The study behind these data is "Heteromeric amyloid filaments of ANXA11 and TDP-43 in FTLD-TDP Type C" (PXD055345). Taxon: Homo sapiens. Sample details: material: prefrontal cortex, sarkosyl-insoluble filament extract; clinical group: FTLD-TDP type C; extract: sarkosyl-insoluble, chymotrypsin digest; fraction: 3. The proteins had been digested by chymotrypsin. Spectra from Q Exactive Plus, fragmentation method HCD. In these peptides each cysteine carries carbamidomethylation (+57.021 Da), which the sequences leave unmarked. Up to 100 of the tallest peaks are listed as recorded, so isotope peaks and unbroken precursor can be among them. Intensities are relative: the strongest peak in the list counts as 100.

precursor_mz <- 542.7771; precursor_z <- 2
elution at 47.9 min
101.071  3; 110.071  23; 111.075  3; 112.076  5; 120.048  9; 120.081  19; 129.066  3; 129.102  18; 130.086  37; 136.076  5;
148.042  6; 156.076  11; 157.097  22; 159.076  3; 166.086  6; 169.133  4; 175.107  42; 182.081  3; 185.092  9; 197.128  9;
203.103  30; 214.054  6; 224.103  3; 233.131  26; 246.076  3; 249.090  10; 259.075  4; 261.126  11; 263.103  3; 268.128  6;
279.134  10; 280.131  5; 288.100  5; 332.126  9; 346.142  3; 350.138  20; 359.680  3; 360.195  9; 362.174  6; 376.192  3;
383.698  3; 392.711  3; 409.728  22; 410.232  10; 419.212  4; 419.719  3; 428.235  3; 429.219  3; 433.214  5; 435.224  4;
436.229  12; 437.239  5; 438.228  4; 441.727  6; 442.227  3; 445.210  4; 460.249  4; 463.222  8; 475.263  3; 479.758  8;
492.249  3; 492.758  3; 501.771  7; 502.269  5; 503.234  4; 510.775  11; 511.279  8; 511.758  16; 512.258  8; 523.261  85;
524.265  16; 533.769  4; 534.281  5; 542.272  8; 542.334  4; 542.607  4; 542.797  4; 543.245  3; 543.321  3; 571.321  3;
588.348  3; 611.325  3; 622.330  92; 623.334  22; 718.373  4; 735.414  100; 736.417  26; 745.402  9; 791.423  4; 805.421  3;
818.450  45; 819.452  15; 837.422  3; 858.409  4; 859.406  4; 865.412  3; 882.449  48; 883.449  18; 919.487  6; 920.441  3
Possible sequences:
1) TTM[Oxidation]LVSRNF - secure
Modified residues: oxidation on M3
Molecular formula: C46H77N13O15S
Mass error: +1.3 ppm
Bond coverage: 8 of 8
Protein match: Calcium/calmodulin-dependent protein kinase type II subunit gamma (CAMK2G, Q13555)
Labelled peaks: 166.086 -> y1 +F; 280.131 -> y2 +N; 436.229 -> y3 +R; 523.261 -> y4 +S; 622.330 -> y5 +V; 735.414 -> y6 +L; 882.449 -> y7 +M[Oxidation]; 441.727 -> y7^2+; 492.249 -> y8^2+ +T; 203.103 -> b2 +TT; 350.138 -> b3 +M[Oxidation]; 463.222 -> b4 +L; 805.421 -> b7 +VSR; 263.103 -> y2-NH3; 818.450 -> y7-CH4SO; 409.728 -> y7-CH4SO^2+; 433.214 -> y7-NH3^2+; 185.092 -> b2-H2O; 332.126 -> b3-H2O; 445.210 -> b4-H2O; 175.107 -> a2; 435.224 -> a4; 510.775 -> prec-CH4SO^2+; 533.769 -> prec-H2O^2+; 233.131 -> int. M[Oxidation]L-CO; 249.090 -> int. TM[Oxidation]; 261.126 -> int. M[Oxidation]L; 360.195 -> int. M[Oxidation]LV; 362.174 -> int. TM[Oxidation]L; 120.081 -> immonium F; 410.232 -> y7-CH4SO^2+ isotope; 442.227 -> y7^2+ isotope; 511.279 -> prec-CH4SO^2+ isotope; 524.265 -> y4 isotope; 623.334 -> y5 isotope; 736.417 -> y6 isotope; 819.452 -> y7-CH4SO isotope; 883.449 -> y7 isotope